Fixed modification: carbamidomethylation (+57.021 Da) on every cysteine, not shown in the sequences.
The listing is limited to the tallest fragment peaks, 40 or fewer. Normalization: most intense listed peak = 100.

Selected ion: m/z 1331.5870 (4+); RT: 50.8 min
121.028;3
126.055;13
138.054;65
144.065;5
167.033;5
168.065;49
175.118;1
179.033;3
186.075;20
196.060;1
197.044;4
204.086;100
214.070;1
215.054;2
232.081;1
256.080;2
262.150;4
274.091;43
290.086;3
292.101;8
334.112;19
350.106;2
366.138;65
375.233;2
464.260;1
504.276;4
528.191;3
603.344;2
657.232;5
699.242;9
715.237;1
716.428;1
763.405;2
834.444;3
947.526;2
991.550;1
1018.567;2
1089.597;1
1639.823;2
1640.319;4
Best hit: no reliable match
Neutral mass: 5322.319 Da

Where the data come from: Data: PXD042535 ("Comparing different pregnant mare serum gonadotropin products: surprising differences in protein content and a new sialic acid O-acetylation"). The sample comes from Equus caballus. Enzyme: trypsin. Instrument: Q Exactive.